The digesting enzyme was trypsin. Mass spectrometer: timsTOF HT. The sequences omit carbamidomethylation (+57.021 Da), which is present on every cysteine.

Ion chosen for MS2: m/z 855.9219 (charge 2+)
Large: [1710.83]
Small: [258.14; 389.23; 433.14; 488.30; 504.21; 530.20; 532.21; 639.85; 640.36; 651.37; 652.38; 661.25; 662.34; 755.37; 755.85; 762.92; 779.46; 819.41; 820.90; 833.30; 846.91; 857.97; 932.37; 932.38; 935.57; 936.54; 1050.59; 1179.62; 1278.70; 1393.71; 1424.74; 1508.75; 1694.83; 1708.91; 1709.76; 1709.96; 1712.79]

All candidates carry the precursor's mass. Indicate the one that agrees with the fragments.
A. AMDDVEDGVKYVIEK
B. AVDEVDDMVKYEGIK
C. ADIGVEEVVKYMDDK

Best fit: A
Counting the matched b and y ions gives 15 for A, 0 for B and 0 for C.

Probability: 0.99
What each peak is: 1710.83 p, 1508.75 y13, 1393.71 y12, 1179.62 y10, 433.14 b4, 935.57 y8, 1050.59 y9, 779.46 y6, 846.91 p-H2O++, 1278.70 y11, 504.21 a5, 639.85 y11++, 661.25 b6, 532.21 b5, 258.14 y2-H2O, 932.37 b9, 651.37 y5, 488.30 y4, 833.30 b8